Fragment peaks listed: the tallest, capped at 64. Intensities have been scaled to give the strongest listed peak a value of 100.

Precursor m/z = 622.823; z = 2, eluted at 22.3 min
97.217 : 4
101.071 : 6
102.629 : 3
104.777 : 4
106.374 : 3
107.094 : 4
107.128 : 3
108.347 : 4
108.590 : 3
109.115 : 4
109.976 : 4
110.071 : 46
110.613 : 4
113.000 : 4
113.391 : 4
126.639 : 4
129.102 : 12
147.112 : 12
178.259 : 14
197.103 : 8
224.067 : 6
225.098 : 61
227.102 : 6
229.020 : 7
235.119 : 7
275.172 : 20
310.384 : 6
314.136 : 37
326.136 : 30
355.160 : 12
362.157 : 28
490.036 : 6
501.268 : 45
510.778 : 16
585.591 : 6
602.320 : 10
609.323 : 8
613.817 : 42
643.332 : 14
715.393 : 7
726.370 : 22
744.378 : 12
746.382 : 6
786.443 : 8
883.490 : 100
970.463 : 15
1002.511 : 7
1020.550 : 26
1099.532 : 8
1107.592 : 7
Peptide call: HSHPALTPEQK (confidence 99%)
Molecular formula: C54H85N17O17; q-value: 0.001; Source protein: Fructose-bisphosphate aldolase A (ALDOA, P00883); Position in protein: 3-13; Taxon: Oryctolagus cuniculus; Residues the ladder does not order: P8-E9
Peak labels:
  883.490 y8
  225.098 b2
  110.071 imm(H)
  501.268 y4
  613.817 p-H2O(2+)
  362.157 b3
  1020.550 y9
  726.370 b7-H2O
  275.172 y2
  510.778 y9(2+)
  970.463 b9
  643.332 b6
  744.378 b7
  129.102 y1-H2O
  147.112 y1
  355.160 internal PEQ
  602.320 y5
  609.323 internal PALTPE
  197.103 a2
  786.443 y7
  715.393 y6
  235.119 internal HP
  1107.592 y10
  227.102 internal PE
  101.071 imm(Q)

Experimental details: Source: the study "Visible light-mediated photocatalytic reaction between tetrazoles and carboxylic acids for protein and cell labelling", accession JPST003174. The sample: material: aldolase protein. The digest was prepared with trypsin. Fragmentation = HCD.